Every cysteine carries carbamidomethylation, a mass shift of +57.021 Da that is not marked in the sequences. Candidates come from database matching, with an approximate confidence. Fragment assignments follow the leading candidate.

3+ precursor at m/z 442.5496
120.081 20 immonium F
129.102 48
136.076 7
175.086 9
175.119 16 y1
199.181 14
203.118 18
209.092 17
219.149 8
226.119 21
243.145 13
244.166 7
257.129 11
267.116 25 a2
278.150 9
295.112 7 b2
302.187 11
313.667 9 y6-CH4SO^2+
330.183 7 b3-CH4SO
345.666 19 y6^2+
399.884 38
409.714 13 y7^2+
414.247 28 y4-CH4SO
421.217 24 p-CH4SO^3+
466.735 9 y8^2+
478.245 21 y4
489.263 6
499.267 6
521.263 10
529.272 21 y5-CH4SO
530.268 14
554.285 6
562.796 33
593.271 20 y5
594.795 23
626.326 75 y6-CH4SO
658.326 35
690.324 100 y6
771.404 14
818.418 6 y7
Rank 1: M[Oxidation]FVNKPDGM[Oxidation]VR, probability 99%
Modified residues: oxidation on M1 and oxidation on M9 | Monoisotopic mass: 1324.6268 Da | Precursor mass error: +0.1 ppm | Explained intensity: 53% | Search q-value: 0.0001 | Precursor neutral mass: 1324.627 Da | Order not shown by the fragments: M1-F2, G8-V10

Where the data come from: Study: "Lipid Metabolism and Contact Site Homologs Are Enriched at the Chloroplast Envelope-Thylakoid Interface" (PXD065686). The sample was sourced from Lathyrus oleraceus. Experimental condition: material: chloroplast membrane fraction; extract: sucrose gradient membrane fraction, in-gel tryptic digest. Protease used: trypsin. Which instrument? Orbitrap Eclipse.